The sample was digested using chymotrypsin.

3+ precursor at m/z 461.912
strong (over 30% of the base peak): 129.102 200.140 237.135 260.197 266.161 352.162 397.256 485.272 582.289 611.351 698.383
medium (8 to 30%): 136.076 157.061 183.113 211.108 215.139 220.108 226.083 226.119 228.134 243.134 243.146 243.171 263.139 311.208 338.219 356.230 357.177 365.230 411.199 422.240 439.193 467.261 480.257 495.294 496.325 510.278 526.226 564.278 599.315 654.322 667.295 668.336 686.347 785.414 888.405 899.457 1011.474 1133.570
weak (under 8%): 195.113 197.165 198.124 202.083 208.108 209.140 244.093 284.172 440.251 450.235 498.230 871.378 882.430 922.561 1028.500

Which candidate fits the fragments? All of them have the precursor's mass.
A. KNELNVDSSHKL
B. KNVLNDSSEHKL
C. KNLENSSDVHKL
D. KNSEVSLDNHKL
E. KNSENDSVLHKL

Select C (KNLENSSDVHKL). The number of matched b and y ions is 10 for A, 3 for B, 15 for C, 3 for D and 3 for E.

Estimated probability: 99%
Fragment ions: 266.161 is int. HK, 397.256 is y3, 260.197 is y2, 200.140 is int. NL-CO, 582.289 is b5-NH3, 237.135 is int. VH, 352.162 is int. DVH, 485.272 is b4, 698.383 is y6, 611.351 is y5, 496.325 is y4, 599.315 is b5, 356.230 is b3, 226.119 is b2-NH3, 228.134 is int. NL, 480.257 is int. DVHK, 357.177 is int. NLE, 785.414 is y7, 439.193 is int. SDVH, 365.230 is int. VHK, 243.146 is b2, 338.219 is b3-H2O, 467.261 is b4-H2O, 668.336 is b6-H2O, 888.405 is b8, 226.083 is int. EN-H2O, 215.139 is int. LE-CO, 243.171 is y2-NH3, 899.457 is y8, 1011.474 is y9-NH3, 686.347 is b6, 243.134 is int. LE, 871.378 is b8-NH3, 244.093 is int. EN, 202.083 is int. NS, 209.140 is int. VH-CO, 1028.500 is y9, 882.430 is y8-NH3, 450.235 is y8++